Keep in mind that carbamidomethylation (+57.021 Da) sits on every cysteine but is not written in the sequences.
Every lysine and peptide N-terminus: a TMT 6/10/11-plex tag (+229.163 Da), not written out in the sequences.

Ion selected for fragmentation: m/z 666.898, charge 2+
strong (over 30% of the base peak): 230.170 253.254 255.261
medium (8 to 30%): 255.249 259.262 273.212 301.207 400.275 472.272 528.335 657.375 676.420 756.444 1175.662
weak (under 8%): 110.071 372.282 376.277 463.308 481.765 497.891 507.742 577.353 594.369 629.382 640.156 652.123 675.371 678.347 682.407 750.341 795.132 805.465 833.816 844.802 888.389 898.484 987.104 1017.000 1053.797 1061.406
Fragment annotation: y1 = 376.277 | y2 = 463.308 | y3 = 577.353 | y4 = 676.420 | y5 = 805.465 | b1 = 301.207 | b2 = 400.275 | b3 = 528.335 | b4 = 657.375 | b5 = 756.444 | a1 = 273.212 | a2 = 372.282 | a4 = 629.382 | whole tag = 230.170
Putative peptide: AVQEVNSK
Conf.: 99%
Other contenders: n/a
Elemental formula: C52[13C]8H103N13[15N]2O18 | Share of listed intensity explained: 36% | Bonds covered: 7 of 7 | Source protein: Laminin, gamma 1 (MGAL_10B079776, A0A8B6GPC6) | Protein's organism: Mytilus galloprovincialis | Neutral mass: 1331.781 Da | Residues whose order the peaks leave open: none

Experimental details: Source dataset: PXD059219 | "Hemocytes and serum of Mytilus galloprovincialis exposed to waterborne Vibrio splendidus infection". The sample derives from Mytilus galloprovincialis. Hemolymph pools centrifuged into hemocytes and serum; urea/thiourea/CHAPS lysis, acetone precipitation, TCEP/IAA, trypsin digestion; TMT-10plex labelling (5 control, 5 infected), high-pH reversed-phase fractionation into 8 fractions; nanoLC-MS/MS on LTQ-Orbitrap Elite. Cleaved with trypsin. Spectra were acquired on LTQ Orbitrap Elite.